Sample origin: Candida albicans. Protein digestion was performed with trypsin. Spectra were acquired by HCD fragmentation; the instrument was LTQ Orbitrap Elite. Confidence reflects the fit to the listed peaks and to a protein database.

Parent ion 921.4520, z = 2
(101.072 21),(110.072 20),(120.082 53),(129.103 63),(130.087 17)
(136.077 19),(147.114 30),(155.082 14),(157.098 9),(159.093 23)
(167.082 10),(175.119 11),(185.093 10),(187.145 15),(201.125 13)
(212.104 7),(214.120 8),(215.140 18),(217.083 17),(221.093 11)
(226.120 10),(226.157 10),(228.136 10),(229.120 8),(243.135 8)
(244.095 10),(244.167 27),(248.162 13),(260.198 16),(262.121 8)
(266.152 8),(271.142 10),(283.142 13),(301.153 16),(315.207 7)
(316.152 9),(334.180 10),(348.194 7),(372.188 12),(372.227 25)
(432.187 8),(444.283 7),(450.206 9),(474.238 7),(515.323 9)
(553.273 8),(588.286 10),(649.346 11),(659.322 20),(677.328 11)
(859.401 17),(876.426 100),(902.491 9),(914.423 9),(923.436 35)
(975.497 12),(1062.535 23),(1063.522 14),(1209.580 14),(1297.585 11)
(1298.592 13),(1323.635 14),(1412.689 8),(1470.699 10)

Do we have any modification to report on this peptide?
No, nothing to report.

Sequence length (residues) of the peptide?
A total of 16 residues.

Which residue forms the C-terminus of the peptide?
R, arginine.

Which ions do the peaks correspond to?
175.119: y1, 553.273: y4, 876.426: y7, 975.497: y8, 1062.535: y9, 1209.580: y10, 1323.635: y11, 1470.699: y12, 301.153: b3, 372.188: b4, 1063.522: b10, 859.401: y7-17, 155.082: b2-18, 283.142: b3-18, 334.180: int(FSV), 101.072: Q immonium, 120.082: F immonium, 136.077: Y immonium

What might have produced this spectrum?
ATQAFNFSVPPEYQSR
ID confidence: 99%

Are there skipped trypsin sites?
No missed cleavages.

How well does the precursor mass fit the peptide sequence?
The calculated m/z equals 921.4445; accordingly, the error equals +8.2 ppm.

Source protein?
Aconitate hydratase, mitochondrial (ACO2, A0A1D8PT27), residues 18 to 33.

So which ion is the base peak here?
That's y7 at m/z 876.426, in other words the last 7 residues (PPEYQSR), charge 1+.